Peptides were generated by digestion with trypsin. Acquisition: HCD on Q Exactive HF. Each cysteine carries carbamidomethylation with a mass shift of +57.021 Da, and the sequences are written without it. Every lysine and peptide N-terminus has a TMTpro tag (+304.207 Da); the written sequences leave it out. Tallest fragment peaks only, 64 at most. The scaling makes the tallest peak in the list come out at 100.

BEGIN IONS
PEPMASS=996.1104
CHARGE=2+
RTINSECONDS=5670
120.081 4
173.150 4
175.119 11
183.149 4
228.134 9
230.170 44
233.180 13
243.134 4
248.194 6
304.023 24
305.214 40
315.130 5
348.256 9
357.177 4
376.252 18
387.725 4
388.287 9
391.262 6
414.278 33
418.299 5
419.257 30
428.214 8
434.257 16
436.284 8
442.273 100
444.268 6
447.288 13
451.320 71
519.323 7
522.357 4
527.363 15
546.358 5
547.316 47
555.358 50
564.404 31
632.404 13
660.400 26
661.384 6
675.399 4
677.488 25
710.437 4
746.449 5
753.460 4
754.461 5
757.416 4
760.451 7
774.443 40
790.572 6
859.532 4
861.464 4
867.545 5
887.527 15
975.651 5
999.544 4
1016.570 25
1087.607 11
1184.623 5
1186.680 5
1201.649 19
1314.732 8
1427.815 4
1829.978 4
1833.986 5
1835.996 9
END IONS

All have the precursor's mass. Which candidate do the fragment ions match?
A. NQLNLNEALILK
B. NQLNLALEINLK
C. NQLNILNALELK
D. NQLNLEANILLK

D, sequence NQLNLEANILLK. The counts of b and y ions that match are 12 for A, 8 for B, 8 for C and 15 for D.

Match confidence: 99%
Peak assignments:
451.320 → y1+
547.316 → b2+
774.443 → b4+
305.214 → cleaved tag
564.404 → y2+
419.257 → b1+
660.400 → b3+
677.488 → y3+
1016.570 → b6+
1201.649 → b8+
887.527 → b5+
632.404 → a3+
1087.607 → b7+
228.134 → internal-LN
1314.732 → b9+
428.214 → internal-NLEA
519.323 → a2+
391.262 → a1+
790.572 → y4+
746.449 → a4+
1184.623 → b8-NH3+
315.130 → internal-EAN
975.651 → y6+
859.532 → a5+
243.134 → internal-LE
757.416 → b4-NH3+
1427.815 → b10+
357.177 → internal-NLE
999.544 → b6-NH3+